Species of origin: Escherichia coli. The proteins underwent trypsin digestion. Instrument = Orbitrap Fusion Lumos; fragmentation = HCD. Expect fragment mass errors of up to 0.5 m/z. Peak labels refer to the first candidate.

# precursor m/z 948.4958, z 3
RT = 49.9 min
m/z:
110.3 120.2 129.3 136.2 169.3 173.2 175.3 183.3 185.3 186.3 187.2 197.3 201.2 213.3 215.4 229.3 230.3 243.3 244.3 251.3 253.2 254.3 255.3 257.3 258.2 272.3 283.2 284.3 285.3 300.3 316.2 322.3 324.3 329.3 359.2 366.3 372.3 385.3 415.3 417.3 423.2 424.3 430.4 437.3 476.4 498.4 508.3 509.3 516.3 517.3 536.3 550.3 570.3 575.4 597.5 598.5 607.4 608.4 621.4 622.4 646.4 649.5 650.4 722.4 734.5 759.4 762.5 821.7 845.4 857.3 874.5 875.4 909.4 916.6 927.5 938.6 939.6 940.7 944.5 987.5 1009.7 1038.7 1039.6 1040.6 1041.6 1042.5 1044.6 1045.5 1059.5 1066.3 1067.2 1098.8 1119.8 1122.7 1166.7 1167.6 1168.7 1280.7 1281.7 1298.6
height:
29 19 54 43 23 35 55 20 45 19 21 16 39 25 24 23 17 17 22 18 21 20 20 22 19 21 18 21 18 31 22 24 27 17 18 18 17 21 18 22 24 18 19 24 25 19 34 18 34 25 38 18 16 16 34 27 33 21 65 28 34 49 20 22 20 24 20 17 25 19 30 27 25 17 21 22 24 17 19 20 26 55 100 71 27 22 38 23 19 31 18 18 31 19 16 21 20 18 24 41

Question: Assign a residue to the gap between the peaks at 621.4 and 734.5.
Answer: The spacing comes out at 113.1. That corresponds to leucine or isoleucine (L/I), residue mass 113.1.

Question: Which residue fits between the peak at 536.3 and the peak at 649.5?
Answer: Observed difference: 113.2. Matching residue: leucine or isoleucine (L/I). Residue mass: 113.1.

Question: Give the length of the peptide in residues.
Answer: 27 residues.

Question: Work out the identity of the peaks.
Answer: [(175.3, "y1 +R"), (437.3, "y3 +YV"), (621.4, "y5 +PS"), (734.5, "y6 +I"), (938.6, "y8 +GM(ox)"), (821.7, "y15(2+)"), (857.3, "y16(2+) +A"), (1280.7, "y24(2+)"), (213.3, "b2 +LV"), (284.3, "b3 +A"), (536.3, "b5 +DH"), (649.5, "b6 +L"), (762.5, "b7 +I"), (417.3, "b8(2+) +A"), (257.3, "y2-17"), (185.3, "a2"), (110.3, "Imm-H"), (136.2, "Imm-Y"), (622.4, "y5 iso1"), (650.4, "b6 iso1")]

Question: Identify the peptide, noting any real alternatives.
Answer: LVADHLIAANLAGHDSHGIGM(ox)IPSYVR 99%

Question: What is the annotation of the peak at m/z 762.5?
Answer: The peak at m/z 762.5 is the ion b7, which here means the first 7 residues (LVADHLI), charge 1+.

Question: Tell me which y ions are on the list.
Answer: y1, y3, y5, y6, y8, y15, y16 and y24.

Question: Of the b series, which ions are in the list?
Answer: b2, b3, b5, b6, b7 and b8.

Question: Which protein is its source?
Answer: Hydroxycarboxylate dehydrogenase B (hcxB, P58409), residues 32 to 58 (other genes whose proteins hold it: 1).